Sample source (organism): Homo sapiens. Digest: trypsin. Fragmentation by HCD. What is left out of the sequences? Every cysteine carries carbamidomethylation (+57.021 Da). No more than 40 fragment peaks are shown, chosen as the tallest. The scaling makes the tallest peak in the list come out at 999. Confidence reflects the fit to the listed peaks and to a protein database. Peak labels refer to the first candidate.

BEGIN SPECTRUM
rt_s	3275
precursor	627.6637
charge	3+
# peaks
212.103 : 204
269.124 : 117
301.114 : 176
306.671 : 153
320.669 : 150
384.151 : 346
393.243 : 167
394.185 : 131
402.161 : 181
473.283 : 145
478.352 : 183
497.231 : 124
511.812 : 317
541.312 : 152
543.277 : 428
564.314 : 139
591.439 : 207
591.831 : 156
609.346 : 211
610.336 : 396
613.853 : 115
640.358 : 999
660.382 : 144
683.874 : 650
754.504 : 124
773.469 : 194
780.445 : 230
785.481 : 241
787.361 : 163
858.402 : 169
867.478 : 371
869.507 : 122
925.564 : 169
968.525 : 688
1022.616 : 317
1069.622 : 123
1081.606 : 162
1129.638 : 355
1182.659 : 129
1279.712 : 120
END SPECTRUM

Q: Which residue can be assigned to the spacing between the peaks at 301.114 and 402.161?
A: A residue mass of 101.048, that of threonine (T), matches the observed gap of 101.047.

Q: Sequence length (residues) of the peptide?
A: A total of 17 residues.

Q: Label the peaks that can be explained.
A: y4 (473.28) | y5 (610.34) | y7 (780.45) | y8 (867.48) | y9 (968.53) | y10 (1081.61) | y10++ (541.31) | y11 (1182.66) | y11++ (591.83) | y12 (1279.71) | y12++ (640.36) | y13++ (683.87) | b2 (301.11) | b3 (402.16) | b3-H2O (384.15) | b4-H2O (497.23)

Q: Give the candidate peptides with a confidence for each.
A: (+43.01)-EQTLSPTITSGLHNIAR - confident, 99%

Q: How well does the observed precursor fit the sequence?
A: theoretical_mz=627.6657; error=-3.1 ppm.

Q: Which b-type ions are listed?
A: b2 and b3.